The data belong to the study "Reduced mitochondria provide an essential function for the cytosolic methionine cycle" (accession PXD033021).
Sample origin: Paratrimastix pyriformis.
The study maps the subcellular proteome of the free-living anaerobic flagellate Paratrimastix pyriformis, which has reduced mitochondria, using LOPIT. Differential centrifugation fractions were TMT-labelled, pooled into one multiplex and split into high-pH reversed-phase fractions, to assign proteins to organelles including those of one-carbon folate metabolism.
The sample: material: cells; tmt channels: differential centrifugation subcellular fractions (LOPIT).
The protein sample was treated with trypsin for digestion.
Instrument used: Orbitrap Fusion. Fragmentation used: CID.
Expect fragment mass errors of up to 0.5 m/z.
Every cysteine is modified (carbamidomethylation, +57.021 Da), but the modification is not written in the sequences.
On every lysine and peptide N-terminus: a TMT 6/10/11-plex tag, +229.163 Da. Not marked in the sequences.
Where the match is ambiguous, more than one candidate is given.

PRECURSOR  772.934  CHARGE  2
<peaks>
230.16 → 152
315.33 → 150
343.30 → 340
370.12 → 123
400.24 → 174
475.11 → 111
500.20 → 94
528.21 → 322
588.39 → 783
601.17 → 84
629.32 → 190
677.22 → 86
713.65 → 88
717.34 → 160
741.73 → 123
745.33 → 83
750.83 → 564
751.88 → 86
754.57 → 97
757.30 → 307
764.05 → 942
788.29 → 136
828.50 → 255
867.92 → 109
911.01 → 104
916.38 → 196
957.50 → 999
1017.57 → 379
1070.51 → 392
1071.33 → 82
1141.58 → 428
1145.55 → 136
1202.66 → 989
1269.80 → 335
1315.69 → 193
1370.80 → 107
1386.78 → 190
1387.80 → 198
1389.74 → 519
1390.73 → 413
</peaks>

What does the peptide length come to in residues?
Length: 12 residues.

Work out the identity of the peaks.
475.11 y4, 588.39 y5 +L, 717.34 y6 +E, 788.29 y7 +A, 916.38 y8 +Q, 1017.57 y9 +T, 1145.55 y10 +Q, 1202.66 y11 +G, 343.30 b1 +L, 400.24 b2 +G, 528.21 b3 +Q, 629.32 b4 +T, 757.30 b5 +Q, 828.50 b6 +A, 957.50 b7 +E, 1070.51 b8 +L, 1141.58 b9 +A, 1269.80 b10 +Q, 1370.80 b11 +T, 315.33 a1, 500.20 a3 or y9-H2O++, 764.05 precursor-H2O++, 1071.33 b8 isotope

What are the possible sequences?
1) LGQTQAELAQTR, probability 99%

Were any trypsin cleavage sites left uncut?
None.

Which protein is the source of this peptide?
E3 ubiquitin-protein ligase HECTD1 (PAPYR_6347, A0ABQ8UI26), residues 222 to 233.

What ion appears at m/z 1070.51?
The m/z 1070.51 peak is b8, meaning the first 8 residues (LGQTQAEL), charge 1+.